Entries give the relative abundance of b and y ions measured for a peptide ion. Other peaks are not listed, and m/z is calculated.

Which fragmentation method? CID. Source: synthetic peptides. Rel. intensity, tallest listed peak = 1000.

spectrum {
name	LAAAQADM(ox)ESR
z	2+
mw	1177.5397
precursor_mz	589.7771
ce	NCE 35
- 1065.463 (20) y10,
- 1004.435 (60) b10,
- 994.426 (300) y9,
- 923.389 (350) y8,
- 917.403 (80) b9,
- 852.352 (720) y7,
- 788.361 (60) b8,
- 724.293 (1000) y6,
- 653.256 (580) y5,
- 641.325 (60) b7,
- 538.229 (180) y4,
- 533.235 (130) y10^2,
- 526.298 (160) b6,
- 497.717 (620) y9^2,
- 462.198 (130) y8^2,
- 455.261 (200) b5,
- 426.679 (200) y7^2,
- 391.194 (100) y3,
- 327.203 (190) b4,
- 262.151 (120) y2,
- 256.166 (230) b3,
- 185.128 (130) b2,
- 175.119 (20) y1
}

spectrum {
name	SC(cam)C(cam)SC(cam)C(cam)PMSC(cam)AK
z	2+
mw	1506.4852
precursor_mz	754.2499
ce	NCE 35
- 1361.387 (120) b11,
- 1290.350 (80) b10,
- 1260.430 (530) y10,
- 1130.319 (140) b9,
- 1100.399 (590) y9,
- 1043.287 (240) b8,
- 1013.367 (350) y8,
- 912.247 (20) b7,
- 853.336 (600) y7,
- 815.194 (200) b6,
- 710.734 (120) y11^2,
- 693.306 (1000) y6,
- 655.163 (130) b5,
- 630.719 (630) y10^2,
- 596.253 (50) y5,
- 550.703 (10) y9^2,
- 495.133 (40) b4,
- 465.213 (380) y4,
- 408.101 (110) b3,
- 378.181 (150) y3,
- 248.070 (80) b2,
- 218.150 (20) y2
}

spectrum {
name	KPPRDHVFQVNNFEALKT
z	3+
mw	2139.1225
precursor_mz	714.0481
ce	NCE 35
- 1310.674 (40) y11,
- 1163.605 (20) y10,
- 1035.547 (50) y9,
- 1011.039 (50) b17^2,
- 1006.521 (190) y17^2,
- 977.532 (30) b8,
- 957.995 (180) y16^2,
- 946.992 (1000) b16^2,
- 936.479 (60) y8,
- 909.468 (10) y15^2,
- 890.450 (280) b15^2,
- 854.931 (80) b14^2,
- 831.418 (30) y14^2,
- 830.463 (30) b7,
- 822.436 (30) y7,
- 790.410 (40) b13^2,
- 773.904 (90) y13^2,
- 731.395 (20) b6,
- 705.375 (170) y12^2,
- 659.854 (60) b11^2,
- 655.841 (30) y11^2,
- 602.833 (100) b10^2,
- 594.336 (140) b5,
- 582.306 (10) y10^2,
- 561.324 (20) y5,
- 553.299 (70) b9^2,
- 489.269 (40) b8^2,
- 432.282 (20) y4,
- 415.735 (50) b7^2,
- 248.160 (30) y2,
- 226.155 (20) b2
}

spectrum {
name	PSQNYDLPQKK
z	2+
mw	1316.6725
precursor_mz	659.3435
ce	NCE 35
- 1220.627 (118) y10,
- 1171.574 (165) b10,
- 1133.595 (59) y9,
- 1043.479 (82) b9,
- 1005.536 (306) y8,
- 915.421 (24) b8,
- 891.493 (212) y7,
- 818.368 (247) b7,
- 728.430 (341) y6,
- 705.284 (682) b6,
- 613.403 (1000) y5,
- 610.817 (482) y10^2,
- 590.257 (224) b5,
- 586.291 (71) b10^2,
- 567.301 (235) y9^2,
- 503.272 (59) y8^2,
- 500.319 (765) y4,
- 427.194 (94) b4,
- 403.266 (47) y3,
- 313.151 (59) b3,
- 307.205 (12) y5^2,
- 275.208 (59) y2
}

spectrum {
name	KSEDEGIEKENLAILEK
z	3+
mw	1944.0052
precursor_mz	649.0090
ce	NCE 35
- 1186.668 (20) y10,
- 1057.625 (40) y9,
- 1016.490 (30) b9,
- 929.530 (130) y8,
- 908.962 (1000) y16^2,
- 899.957 (140) b16^2,
- 888.395 (90) b8,
- 865.446 (130) y15^2,
- 835.436 (70) b15^2,
- 800.488 (150) y7,
- 778.894 (50) b14^2,
- 759.352 (70) b7,
- 743.412 (130) y13^2,
- 722.352 (50) b13^2,
- 686.445 (60) y6,
- 678.890 (70) y12^2,
- 630.291 (30) b11^2,
- 593.838 (40) y10^2,
- 589.246 (20) b5,
- 573.361 (140) y5,
- 529.316 (100) y9^2,
- 502.324 (50) y4,
- 460.204 (70) b4,
- 389.239 (80) y3,
- 276.155 (30) y2
}

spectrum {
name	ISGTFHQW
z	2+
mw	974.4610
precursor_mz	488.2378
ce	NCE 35
- 862.384 (350) y7,
- 775.352 (1000) y6,
- 771.378 (150) b7,
- 718.331 (100) y5,
- 643.320 (60) b6,
- 617.283 (230) y4,
- 506.261 (20) b5,
- 470.215 (410) y3,
- 431.696 (60) y7^2,
- 388.180 (100) y6^2,
- 386.193 (40) b7^2,
- 359.669 (30) y5^2,
- 359.193 (60) b4,
- 333.156 (50) y2,
- 258.145 (20) b3,
- 205.097 (150) y1,
- 201.123 (280) b2
}

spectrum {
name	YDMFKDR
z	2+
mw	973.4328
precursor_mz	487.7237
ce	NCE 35
- 811.377 (130) y6,
- 800.328 (190) b6,
- 696.350 (600) y5,
- 685.301 (10) b5,
- 565.309 (550) y4,
- 557.206 (30) b4,
- 418.241 (310) y3,
- 410.138 (110) b3,
- 406.192 (420) y6^2,
- 348.679 (1000) y5^2,
- 290.146 (110) y2,
- 279.098 (300) b2,
- 175.119 (150) y1
}